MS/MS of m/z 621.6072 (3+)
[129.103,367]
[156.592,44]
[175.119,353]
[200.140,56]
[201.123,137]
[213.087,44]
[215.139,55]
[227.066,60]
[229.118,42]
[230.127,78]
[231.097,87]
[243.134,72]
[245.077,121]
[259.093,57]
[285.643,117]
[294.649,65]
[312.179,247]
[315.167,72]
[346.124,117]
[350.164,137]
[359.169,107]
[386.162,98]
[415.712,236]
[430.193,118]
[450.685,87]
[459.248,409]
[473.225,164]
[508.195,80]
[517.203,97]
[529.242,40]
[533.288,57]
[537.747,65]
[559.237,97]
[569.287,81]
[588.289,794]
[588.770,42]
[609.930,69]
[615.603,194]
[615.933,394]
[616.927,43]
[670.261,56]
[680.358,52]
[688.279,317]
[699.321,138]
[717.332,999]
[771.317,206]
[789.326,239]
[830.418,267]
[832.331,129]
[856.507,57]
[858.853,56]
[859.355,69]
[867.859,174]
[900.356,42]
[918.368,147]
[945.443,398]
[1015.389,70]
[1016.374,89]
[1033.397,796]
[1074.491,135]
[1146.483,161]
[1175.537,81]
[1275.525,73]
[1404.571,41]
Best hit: KADDEETEDIEEFHR
Certainty: low, 50%
Also possible: KADDEETEDLEEFHR, low, 50%
The sequence fits with Ile and with Leu.
Assigned peaks, taking the likeliest candidate:
[129.103,367] "?"
[156.592,44] "y(2) 2+"
[175.119,353] "y(1)"
[200.140,56] "b(2)"
[201.123,137] "int DI-CO"
[213.087,44] "int ET-H2O"
[215.139,55] "int IE-CO"
[227.066,60] "int DE-H2O"
[229.118,42] "int DI"
[230.127,78] "y(3) 2+"
[231.097,87] "int ET"
[243.134,72] "int IE"
[245.077,121] "int DE"
[259.093,57] "int EE"
[285.643,117] "y(4)-H2O 2+"
[294.649,65] "y(4) 2+"
[312.179,247] "y(2)"
[315.167,72] "b(3)"
[346.124,117] "int TED"
[350.164,137] "y(5)-H2O 2+"
[359.169,107] "y(5) 2+"
[386.162,98] "b(7)-H2O 2+"
[415.712,236] "y(6) 2+"
[430.193,118] "b(4)"
[450.685,87] "b(8)-H2O 2+"
[459.248,409] "y(3)"
[473.225,164] "y(7) 2+"
[508.195,80] "b(9)-H2O 2+"
[517.203,97] "b(9) 2+"
[529.242,40] "?"
[533.288,57] "?"
[537.747,65] "y(8) 2+"
[559.237,97] "b(5)"
[569.287,81] "?"
[588.289,794] "y(4)"
[588.770,42] "?"
[609.930,69] "?"
[615.603,194] "parent-H2O 3+"
[615.933,394] "parent-NH3 3+"
[616.927,43] "?"
[670.261,56] "?"
[680.358,52] "?"
[688.279,317] "b(6)"
[699.321,138] "y(5)-H2O"
[717.332,999] "y(5)"
[771.317,206] "b(7)-H2O"
[789.326,239] "b(7)"
[830.418,267] "y(6)"
[832.331,129] "?"
[856.507,57] "?"
[858.853,56] "y(14)-H2O 2+"
[859.355,69] "y(14)-H2O 2+ 13C"
[867.859,174] "y(14) 2+"
[900.356,42] "b(8)-H2O"
[918.368,147] "b(8)"
[945.443,398] "y(7)"
[1015.389,70] "b(9)-H2O"
[1016.374,89] "b(9)-NH3"
[1033.397,796] "b(9)"
[1074.491,135] "y(8)"
[1146.483,161] "b(10)"
[1175.537,81] "y(9)"
[1275.525,73] "b(11)"
[1404.571,41] "b(12)"

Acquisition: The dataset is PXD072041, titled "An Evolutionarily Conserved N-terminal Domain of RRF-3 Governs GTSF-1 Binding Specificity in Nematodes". The study covers Caenorhabditis briggsae and Pristionchus pacificus. Recorded for this sample: material: whole animals (gravid adults); genotype: wild type; treatment: IgG control (rabbit IgG); time: adult; extract: immunoprecipitation. Proteins were cut into peptides with trypsin. Note that the data were acquired on Q Exactive Plus with HCD fragmentation.